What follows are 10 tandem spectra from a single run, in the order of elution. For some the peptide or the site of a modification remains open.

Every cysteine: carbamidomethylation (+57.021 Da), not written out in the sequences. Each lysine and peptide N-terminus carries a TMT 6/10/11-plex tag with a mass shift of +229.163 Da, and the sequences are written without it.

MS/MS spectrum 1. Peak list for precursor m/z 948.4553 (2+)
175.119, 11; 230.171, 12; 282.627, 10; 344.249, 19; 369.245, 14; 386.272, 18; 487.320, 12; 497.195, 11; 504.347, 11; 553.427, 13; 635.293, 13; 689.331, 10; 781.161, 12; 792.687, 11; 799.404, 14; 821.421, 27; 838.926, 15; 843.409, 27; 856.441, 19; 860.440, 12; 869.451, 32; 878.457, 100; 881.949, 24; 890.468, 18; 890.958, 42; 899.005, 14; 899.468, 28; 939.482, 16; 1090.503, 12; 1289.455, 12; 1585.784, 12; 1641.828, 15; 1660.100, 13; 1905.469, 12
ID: RTS[Phospho]NERPGSGQGQGR
Confidence: favoured
Competing matches: RT[Phospho]SNERPGSGQGQGR - outside chance
Precursor neutral mass: 1894.896 Da
Annotated peaks (best match): y1 (175.119); y7 (689.331); y9 (843.409); b1 (386.272); b2 (487.320); prec-H3PO4++ (899.468); tag ion (230.171)

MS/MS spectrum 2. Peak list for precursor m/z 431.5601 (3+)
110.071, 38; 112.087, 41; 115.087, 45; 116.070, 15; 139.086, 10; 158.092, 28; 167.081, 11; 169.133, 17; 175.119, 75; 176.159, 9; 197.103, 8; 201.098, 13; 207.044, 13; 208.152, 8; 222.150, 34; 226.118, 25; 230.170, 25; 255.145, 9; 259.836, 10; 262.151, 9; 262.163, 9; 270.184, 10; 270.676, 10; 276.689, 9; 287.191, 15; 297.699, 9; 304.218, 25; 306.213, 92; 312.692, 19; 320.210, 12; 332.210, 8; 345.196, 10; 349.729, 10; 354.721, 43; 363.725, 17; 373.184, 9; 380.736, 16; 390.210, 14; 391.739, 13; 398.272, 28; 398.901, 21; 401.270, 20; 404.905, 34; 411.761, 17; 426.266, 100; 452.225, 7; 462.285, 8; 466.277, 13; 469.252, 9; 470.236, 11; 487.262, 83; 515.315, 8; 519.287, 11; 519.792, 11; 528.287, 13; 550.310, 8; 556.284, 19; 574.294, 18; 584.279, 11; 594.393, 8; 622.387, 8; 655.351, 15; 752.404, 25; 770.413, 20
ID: GRPVS[Phospho]PQSR
Confidence: secure
Competing matches: none in contention
Explained intensity: 48%; Precursor neutral mass: 1291.658 Da
Annotated peaks: y1 (175.119); y2 (262.151); y3 (390.210); y4 (487.262); b1 (287.191); b2++ (222.150); b3++ (270.676); b4++ (320.210); y1-NH3 (158.092); y3-NH3 (373.184); y4-H2O (469.252); y4-NH3 (470.236); y5-H3PO4 (556.284); y6-H3PO4 (655.351); y7-H3PO4 (752.404); b2-NH3 (426.266); b3-NH3++ (262.163); b4-NH3 (622.387); b5-H3PO4++ (354.721); prec-H3PO4+++ (398.901); internal PQ (226.118); immonium R-NH3 (112.087); tag ion (230.170)

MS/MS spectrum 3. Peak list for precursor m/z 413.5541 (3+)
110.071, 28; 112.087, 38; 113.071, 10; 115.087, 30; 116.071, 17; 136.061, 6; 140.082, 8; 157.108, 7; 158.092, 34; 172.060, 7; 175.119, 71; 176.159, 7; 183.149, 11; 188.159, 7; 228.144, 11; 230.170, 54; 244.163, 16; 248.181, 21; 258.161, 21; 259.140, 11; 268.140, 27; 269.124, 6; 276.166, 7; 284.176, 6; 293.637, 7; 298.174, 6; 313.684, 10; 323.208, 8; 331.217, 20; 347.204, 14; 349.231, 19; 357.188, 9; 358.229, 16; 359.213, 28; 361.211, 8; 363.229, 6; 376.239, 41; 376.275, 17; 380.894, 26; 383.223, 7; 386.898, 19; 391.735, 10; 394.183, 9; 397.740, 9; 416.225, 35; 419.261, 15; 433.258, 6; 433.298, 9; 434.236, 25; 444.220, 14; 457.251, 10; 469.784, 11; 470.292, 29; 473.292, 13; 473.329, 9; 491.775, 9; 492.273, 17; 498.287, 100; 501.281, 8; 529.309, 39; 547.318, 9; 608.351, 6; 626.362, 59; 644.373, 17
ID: ERPLS[Phospho]ATR
Confidence: secure
Competing matches: none in contention
Explained intensity: 51%; Precursor neutral mass: 1237.640 Da
Annotated peaks: y1 (175.119); y2 (276.166); y3 (347.204); b1 (359.213); b2++ (258.161); b4++ (363.229); y1-H2O (157.108); y1-NH3 (158.092); y2-NH3 (259.140); y4-H3PO4 (416.225); y5-H3PO4 (529.309); y6-H3PO4 (626.362); y6-H3PO4++ (313.684); y7-H3PO4++ (391.735); b2-NH3 (498.287); b3-NH3++ (298.174); b5-H3PO4++ (397.740); b6-H3PO4++ (433.258); a1 (331.217); prec-H3PO4+++ (380.894); immonium R-NH3 (112.087); tag ion (230.170)

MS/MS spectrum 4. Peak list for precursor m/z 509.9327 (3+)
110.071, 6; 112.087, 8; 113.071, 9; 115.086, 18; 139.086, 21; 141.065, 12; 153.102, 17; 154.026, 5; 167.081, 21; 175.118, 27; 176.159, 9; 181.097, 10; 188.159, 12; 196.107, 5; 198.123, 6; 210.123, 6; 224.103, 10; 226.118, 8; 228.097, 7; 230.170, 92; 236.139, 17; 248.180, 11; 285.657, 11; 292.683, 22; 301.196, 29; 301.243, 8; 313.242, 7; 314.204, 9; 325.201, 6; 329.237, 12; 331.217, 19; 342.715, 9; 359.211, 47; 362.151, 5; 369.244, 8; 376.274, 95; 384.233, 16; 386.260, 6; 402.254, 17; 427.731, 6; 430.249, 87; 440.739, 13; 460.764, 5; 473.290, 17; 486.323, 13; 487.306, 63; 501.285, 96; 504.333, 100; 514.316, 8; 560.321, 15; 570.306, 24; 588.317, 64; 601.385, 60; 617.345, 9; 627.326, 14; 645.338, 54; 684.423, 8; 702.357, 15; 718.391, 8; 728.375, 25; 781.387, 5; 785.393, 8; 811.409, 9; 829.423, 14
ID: EAASGTT[Phospho]PQK
Confidence: probable
Competing matches: none in contention
Explained intensity: 72%; Precursor neutral mass: 1526.776 Da
Annotated peaks: y1 (376.274); y2 (504.333); y3 (601.385); y3++ (301.196); b1 (359.211); b2 (430.249); b3 (501.285); b4 (588.317); b5 (645.338); y2-H2O (486.323); y2-NH3 (487.306); y3-NH3++ (292.683); y4-H3PO4 (684.423); y4-H3PO4++ (342.715); b4-H2O (570.306); b5-H2O (627.326); b6-H2O (728.375); b7-H3PO4 (829.423); a1 (331.217); a2 (402.254); a3 (473.290); a4 (560.321); a5 (617.345); internal PQ-CO (198.123); internal PQ (226.118); tag ion (230.170)

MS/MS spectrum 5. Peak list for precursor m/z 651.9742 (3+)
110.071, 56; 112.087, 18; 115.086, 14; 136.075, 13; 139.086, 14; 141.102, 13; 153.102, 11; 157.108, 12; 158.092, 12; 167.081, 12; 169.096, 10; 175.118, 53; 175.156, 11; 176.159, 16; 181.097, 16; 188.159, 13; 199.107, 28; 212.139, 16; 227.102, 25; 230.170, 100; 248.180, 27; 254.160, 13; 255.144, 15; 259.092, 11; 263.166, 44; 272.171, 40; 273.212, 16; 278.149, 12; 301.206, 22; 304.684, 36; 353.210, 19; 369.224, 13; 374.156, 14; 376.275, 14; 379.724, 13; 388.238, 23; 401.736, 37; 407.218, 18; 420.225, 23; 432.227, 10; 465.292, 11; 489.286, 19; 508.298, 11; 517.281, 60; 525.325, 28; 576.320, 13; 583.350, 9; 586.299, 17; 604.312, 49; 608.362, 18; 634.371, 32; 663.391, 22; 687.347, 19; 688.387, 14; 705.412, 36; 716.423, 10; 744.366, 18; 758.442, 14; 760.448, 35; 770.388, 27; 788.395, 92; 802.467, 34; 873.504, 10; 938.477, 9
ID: ASESTT[Phospho]PAPPT[Phospho]PRPR
Confidence: probable
Competing matches: ASEST[Phospho]TPAPPT[Phospho]PRPR - outside chance
Explained intensity: 60%; Precursor neutral mass: 1952.901 Da
Annotated peaks (best match): y1 (175.118); y2 (272.171); y4 (525.325); y4++ (263.166); b1 (301.206); b2 (388.238); b3 (517.281); b4 (604.312); y1-H2O (157.108); y1-NH3 (158.092); y2-H2O (254.160); y2-NH3 (255.144); y4-NH3 (508.298); y5-H3PO4 (608.362); y5-H3PO4++ (304.684); y6-H3PO4 (705.412); y6-H3PO4++ (353.210); y7-H3PO4 (802.467); y7-H3PO4++ (401.736); y8-H3PO4 (873.504); b4-H2O (586.299); b5-H2O (687.347); b6-H3PO4 (788.395); a1 (273.212); a3 (489.286); a4 (576.320); internal PA-CO (141.102); internal PA (169.096); immonium R-NH3 (112.087); tag ion (230.170)

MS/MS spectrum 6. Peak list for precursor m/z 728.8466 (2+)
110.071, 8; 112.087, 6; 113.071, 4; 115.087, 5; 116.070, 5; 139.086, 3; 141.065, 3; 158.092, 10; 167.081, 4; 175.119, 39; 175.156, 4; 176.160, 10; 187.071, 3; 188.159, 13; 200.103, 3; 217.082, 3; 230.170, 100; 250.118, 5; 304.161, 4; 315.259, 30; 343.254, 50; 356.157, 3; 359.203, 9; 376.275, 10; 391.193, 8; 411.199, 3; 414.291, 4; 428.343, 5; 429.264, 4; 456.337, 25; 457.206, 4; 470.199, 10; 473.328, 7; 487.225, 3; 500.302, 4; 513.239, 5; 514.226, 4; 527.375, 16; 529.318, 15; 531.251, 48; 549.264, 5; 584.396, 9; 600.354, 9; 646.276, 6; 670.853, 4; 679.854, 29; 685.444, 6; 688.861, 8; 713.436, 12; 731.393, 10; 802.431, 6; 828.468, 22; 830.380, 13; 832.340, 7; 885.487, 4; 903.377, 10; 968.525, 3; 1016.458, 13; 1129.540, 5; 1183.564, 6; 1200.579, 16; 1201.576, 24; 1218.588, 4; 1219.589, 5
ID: LLAGEDGT[Phospho]SER
Confidence: probable
Competing matches: none in contention
Explained intensity: 64%; Precursor neutral mass: 1455.679 Da
Annotated peaks: y1 (175.119); y2 (304.161); y3 (391.193); b1 (343.254); b2 (456.337); b3 (527.375); b4 (584.396); b5 (713.436); b6 (828.468); b7 (885.487); y1-NH3 (158.092); y5-H3PO4 (531.251); y6-H3PO4 (646.276); y8-H3PO4 (832.340); y9-H3PO4 (903.377); y10-H3PO4 (1016.458); b8-H3PO4 (968.525); a1 (315.259); a2 (428.343); a5 (685.444); prec-H3PO4++ (679.854); internal GE (187.071); internal SE (217.082); immonium R-NH3 (112.087); tag ion (230.170)

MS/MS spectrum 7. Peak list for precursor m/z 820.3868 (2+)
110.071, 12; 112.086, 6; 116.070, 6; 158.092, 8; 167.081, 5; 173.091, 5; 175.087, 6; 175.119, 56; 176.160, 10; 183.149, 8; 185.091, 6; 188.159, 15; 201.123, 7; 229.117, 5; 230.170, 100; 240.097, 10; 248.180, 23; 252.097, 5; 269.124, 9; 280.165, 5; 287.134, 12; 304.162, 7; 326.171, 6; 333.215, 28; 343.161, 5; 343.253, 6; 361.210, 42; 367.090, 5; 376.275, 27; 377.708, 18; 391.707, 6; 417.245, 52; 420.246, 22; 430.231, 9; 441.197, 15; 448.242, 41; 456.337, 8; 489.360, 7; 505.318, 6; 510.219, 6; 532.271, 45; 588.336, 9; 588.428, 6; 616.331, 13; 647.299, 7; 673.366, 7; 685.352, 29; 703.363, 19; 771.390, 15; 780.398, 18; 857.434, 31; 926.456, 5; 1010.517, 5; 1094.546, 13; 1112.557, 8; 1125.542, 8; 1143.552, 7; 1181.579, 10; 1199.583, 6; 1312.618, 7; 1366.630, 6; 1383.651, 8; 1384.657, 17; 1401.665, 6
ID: MSPAS[Phospho]PIDDIER
Confidence: secure
Competing matches: none in contention
Explained intensity: 66%; Precursor neutral mass: 1638.759 Da
Annotated peaks: y1 (175.119); y2 (304.162); y3 (417.245); y4 (532.271); y5 (647.299); y7 (857.434); b1 (361.210); b2 (448.242); b4 (616.331); y1-NH3 (158.092); y2-NH3 (287.134); y8-H3PO4 (926.456); y10-H3PO4 (1094.546); y11-H3PO4 (1181.579); b2-H2O (430.231); b5-H3PO4 (685.352); b8-H3PO4 (1010.517); b9-H3PO4 (1125.542); a1 (333.215); a2 (420.246); a4 (588.336); prec-H3PO4++ (771.390); internal SP-H2O (167.081); internal SP (185.091); internal ID-CO (201.123); internal ID (229.117); internal PID (326.171); internal PIDD (441.197); immonium R-NH3 (112.086); tag ion (230.170)

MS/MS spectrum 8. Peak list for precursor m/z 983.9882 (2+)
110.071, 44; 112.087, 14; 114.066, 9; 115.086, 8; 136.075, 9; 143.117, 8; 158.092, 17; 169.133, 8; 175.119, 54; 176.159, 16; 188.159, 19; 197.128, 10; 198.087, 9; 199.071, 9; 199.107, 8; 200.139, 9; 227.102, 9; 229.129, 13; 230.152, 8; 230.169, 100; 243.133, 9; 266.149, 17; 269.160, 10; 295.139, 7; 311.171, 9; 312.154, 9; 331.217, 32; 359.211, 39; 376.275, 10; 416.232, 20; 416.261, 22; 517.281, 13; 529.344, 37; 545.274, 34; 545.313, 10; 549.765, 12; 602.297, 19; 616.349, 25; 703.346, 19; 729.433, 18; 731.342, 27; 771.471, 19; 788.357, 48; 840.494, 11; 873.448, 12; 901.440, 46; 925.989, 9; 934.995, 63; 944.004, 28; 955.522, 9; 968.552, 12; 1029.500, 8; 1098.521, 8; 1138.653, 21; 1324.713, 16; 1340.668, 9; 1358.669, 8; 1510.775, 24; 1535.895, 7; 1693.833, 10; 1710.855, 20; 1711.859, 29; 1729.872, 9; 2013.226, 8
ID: EGEGEGLQS[Phospho]LEIGIAR
Confidence: secure
Competing matches: none in contention
Explained intensity: 60%; Precursor neutral mass: 1965.962 Da
Annotated peaks: y1 (175.119); y4 (416.261); y5 (529.344); y7 (771.471); b1 (359.211); b2 (416.232); b3 (545.274); b4 (602.297); b5 (731.342); b6 (788.357); b7 (901.440); b8 (1029.500); y1-NH3 (158.092); y2-NH3 (229.129); y8-H3PO4 (840.494); y9-H3PO4 (968.552); y11-H3PO4 (1138.653); y13-H3PO4 (1324.713); y13-NH3++ (703.346); b9-H3PO4 (1098.521); a1 (331.217); a3 (517.281); a7 (873.448); prec-H3PO4++ (934.995); internal LE (243.133); immonium R-NH3 (112.087); tag ion (230.169)

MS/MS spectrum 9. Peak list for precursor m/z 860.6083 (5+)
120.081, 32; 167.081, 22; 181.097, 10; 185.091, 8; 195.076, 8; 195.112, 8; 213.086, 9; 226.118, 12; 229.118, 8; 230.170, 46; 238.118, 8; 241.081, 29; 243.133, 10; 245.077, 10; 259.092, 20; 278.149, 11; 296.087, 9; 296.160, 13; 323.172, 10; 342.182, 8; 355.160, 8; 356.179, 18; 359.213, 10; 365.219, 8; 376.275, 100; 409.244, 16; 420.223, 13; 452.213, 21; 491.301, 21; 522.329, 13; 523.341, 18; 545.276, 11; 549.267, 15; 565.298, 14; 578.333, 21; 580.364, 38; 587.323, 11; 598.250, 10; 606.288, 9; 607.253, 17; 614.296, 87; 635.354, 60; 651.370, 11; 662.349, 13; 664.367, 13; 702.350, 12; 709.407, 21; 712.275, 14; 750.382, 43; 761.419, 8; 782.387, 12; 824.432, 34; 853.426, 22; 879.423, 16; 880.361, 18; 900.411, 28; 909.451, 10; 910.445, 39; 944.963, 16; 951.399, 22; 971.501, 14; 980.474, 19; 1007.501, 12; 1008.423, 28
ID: EGES[Phospho]PAAGPPPQELVEEEPSAPPTLLEEETEDGSDK
Confidence: probable
Competing matches: none in contention
Explained intensity: 73%; Precursor neutral mass: 4298.005 Da
Annotated peaks: y1 (376.275); y2 (491.301); y3 (578.333); y4 (635.354); y5 (750.382); y6 (879.423); y7 (980.474); y15++ (944.963); b1 (359.213); b3 (545.276); b4 (712.275); b6 (880.361); b7 (951.399); b8 (1008.423); b4-H3PO4 (614.296); b6-H3PO4 (782.387); b7-H3PO4 (853.426); b8-H3PO4 (910.445); b9-H3PO4 (1007.501); internal PS-H2O (167.081); internal PS (185.091); internal PP (195.112); internal PQ (226.118); internal VE (229.118); internal EE-H2O (241.081); internal EL (243.133); internal ED (245.077); internal EE (259.092); internal PPT-H2O (278.149); internal PPT (296.160); internal PPQ (323.172); internal PQE (355.160); internal PPTL (409.244); internal PPPQ (420.223); internal PPQE (452.213); internal PPTLL (522.329); internal PPPQE (549.267); internal PPQEL (565.298); internal PPTLLE (651.370); internal PPPQEL (662.349); internal PPQELV (664.367); tag ion (230.170)

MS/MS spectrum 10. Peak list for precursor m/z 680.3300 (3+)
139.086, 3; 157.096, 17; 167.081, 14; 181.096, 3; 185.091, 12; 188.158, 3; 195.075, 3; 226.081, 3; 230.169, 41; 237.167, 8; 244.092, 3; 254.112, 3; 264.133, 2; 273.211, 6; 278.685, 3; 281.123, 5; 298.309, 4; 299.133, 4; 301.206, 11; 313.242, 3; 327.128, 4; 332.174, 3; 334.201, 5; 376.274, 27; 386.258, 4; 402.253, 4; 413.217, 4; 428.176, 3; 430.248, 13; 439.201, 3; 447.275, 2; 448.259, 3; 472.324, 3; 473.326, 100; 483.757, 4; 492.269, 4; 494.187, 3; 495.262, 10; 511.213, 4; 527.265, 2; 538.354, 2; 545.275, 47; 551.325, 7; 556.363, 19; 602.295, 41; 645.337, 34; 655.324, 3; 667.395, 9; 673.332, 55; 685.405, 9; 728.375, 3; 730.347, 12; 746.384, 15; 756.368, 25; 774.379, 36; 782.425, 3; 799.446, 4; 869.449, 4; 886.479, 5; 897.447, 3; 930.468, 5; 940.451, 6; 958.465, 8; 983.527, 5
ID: AEDGATPSPSNET[Phospho]PK
Confidence: secure
Competing matches: none in contention
Explained intensity: 83%; Precursor neutral mass: 2037.968 Da
Annotated peaks: y1 (376.274); y2 (473.326); y2++ (237.167); b1 (301.206); b2 (430.248); b3 (545.275); b4 (602.295); b5 (673.332); b6 (774.379); b8 (958.465); y3-H3PO4 (556.363); y3-H3PO4++ (278.685); y4-H3PO4 (685.405); y5-H3PO4 (799.446); y6-H3PO4 (886.479); y7-H3PO4 (983.527); y7-H3PO4++ (492.269); b3-H2O (527.265); b5-H2O (655.324); b6-H2O (756.368); b8-H2O (940.451); a1 (273.211); a2 (402.253); a5 (645.337); a6 (746.384); a8 (930.468); internal PS-CO (157.096); internal PS-H2O (167.081); internal PS (185.091); internal NE-H2O (226.081); internal NE (244.092); internal PSN-H2O (281.123); internal PSN (299.133); internal PSNE (428.176); tag ion (230.169)

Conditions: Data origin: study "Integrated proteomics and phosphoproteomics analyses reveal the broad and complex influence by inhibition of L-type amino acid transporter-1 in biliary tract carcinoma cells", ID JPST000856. The biological material was derived from Homo sapiens. Enzyme: trypsin. Instrument of acquisition: Q Exactive.